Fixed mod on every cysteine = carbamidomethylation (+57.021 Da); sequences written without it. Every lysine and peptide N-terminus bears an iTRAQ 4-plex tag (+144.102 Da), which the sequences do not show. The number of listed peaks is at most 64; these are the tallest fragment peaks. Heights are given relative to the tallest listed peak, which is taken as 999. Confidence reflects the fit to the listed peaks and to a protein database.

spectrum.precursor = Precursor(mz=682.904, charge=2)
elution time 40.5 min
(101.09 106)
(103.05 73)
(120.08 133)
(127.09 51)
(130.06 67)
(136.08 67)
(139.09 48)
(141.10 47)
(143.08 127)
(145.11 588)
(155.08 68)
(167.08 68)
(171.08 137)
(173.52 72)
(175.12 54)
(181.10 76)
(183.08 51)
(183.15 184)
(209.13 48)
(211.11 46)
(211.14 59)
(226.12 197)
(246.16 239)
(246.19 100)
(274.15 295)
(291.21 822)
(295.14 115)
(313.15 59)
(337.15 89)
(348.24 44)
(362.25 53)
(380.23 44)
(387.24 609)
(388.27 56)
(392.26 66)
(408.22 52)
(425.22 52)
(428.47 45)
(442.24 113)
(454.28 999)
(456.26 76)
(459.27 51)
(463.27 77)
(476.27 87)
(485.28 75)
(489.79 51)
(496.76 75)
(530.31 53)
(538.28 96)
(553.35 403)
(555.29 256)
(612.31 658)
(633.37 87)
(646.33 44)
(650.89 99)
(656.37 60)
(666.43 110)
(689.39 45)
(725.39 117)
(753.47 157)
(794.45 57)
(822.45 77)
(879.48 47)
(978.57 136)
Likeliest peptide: ELPQSIVYK, secure
Mods: only the fixed ones
Elemental formula: C58[13C]6H105N13[15N]2O17
Calculated mass: 1363.7955 Da
Explained intensity: 56%
Bonds covered: 7 of 8
Protein's organism: Homo sapiens
Measured neutral mass: 1363.793 Da
Stretches of unproven order: P3-Q4
Interpreted peaks:
mz,ion
136.08,Imm-Y
145.11,whole tag
183.15,internal LP-CO
211.14,internal LP
226.12,internal PQ
246.16,a1
274.15,b1
291.21,y1
295.14,internal PQS-H2O
313.15,internal PQS
387.24,b2
454.28,y2
489.79,y7(2+)
553.35,y3
666.43,y4
753.47,y5
794.45,b6-H2O
978.57,y7

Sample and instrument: Sample species: Homo sapiens. Sample conditions: material: brain vessel tissue; groups in itraq mix: control and three intracranial aneurysm subgroups (pooled). Cleaved with trypsin. Mass spectrometer LTQ Orbitrap, fragmentation HCD.